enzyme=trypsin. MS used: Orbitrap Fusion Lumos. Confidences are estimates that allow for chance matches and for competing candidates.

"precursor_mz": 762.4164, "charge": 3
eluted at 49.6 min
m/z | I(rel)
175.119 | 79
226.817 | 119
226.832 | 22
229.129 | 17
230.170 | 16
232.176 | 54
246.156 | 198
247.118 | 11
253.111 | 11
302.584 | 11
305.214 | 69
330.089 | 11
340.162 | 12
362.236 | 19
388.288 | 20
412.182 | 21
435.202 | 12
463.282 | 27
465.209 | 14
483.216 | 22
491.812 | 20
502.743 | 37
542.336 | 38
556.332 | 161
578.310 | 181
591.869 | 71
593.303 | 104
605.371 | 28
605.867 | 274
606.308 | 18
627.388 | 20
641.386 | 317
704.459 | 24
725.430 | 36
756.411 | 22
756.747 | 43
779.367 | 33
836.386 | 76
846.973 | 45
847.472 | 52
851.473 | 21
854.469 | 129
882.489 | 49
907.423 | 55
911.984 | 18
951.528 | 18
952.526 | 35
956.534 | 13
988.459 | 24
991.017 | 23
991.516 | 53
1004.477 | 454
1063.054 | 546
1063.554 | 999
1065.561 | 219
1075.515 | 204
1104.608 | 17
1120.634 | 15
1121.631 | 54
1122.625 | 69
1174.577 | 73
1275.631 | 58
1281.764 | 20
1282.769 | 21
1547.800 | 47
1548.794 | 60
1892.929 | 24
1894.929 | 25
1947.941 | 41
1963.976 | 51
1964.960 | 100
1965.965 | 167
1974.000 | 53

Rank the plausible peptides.
(+304.21)-GTDK(+304.21)TVAPAGGEAFEAR - high

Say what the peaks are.
175.119 = y1 | 229.129 = y2-NH3 | 246.156 = y2 | 305.214 = whole tag | 362.236 = b1 | 412.182 = internal-PAGGE | 463.282 = b2 | 483.216 = internal-PAGGEA | 502.743 = y10++ | 556.332 = b5++ | 578.310 = b3 | 593.303 = y5 | 605.867 = b6++ | 641.386 = b7++ | 704.459 = internal-K(+304.21)TVA | 725.430 = b9++ | 756.411 = p-H2O+++ | 756.747 = p-NH3+++ | 779.367 = y7 | 836.386 = y8 | 846.973 = b12++ | 847.472 = b12++ 13C | 854.469 = y14++ | 882.489 = b13++ | 907.423 = y9 | 911.984 = y15++ | 1004.477 = y10 | 1075.515 = y11 | 1174.577 = y12 | 1275.631 = y13 | 1281.764 = b7 | 1282.769 = b7 13C

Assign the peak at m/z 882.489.
m/z 882.489 represents b13++, namely the first 13 residues (GTDKTVAPAGGEA), charge 2+.

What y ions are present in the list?
y1, y2, y5, y7, y8, y9, y10, y11, y12, y13, y14 and y15.